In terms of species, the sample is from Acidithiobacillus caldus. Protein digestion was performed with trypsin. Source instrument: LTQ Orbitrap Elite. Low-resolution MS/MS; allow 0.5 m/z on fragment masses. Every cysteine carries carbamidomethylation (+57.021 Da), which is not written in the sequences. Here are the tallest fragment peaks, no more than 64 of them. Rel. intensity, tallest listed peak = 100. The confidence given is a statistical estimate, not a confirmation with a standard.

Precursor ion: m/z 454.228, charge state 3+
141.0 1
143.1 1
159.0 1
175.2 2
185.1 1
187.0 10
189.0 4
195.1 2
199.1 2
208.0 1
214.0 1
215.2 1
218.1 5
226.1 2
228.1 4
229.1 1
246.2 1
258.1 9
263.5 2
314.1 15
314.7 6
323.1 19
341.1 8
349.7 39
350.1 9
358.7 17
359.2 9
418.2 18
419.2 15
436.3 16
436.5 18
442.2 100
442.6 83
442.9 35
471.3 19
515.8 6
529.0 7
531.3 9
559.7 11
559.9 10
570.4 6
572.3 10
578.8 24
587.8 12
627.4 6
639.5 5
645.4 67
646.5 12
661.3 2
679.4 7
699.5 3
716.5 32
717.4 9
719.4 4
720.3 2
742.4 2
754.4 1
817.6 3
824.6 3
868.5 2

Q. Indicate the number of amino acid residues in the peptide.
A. It contains 14 residues.

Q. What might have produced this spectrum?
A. ADAAQSTANEALAK - firm

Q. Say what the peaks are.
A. 645.4 is y6 or y13 2+; 349.7 is b8-H2O 2+ or y7-H2O 2+; 716.5 is y7 or b8; 578.8 is y12-H2O 2+; 471.3 is b10-H2O 2+; 323.1 is b7 2+ or y6 2+; 358.7 is b8 2+ or y7 2+; 587.8 is y12 2+; 572.3 is b12 2+; 187.0 is b2; 531.3 is y5; 258.1 is b3; 515.8 is b11 2+; 218.1 is y2; 817.6 is y8

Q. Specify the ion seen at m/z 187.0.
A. m/z: 187.0 | Ion: b2 | Description: the first 2 residues (AD), charge 1+

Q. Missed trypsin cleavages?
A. Zero.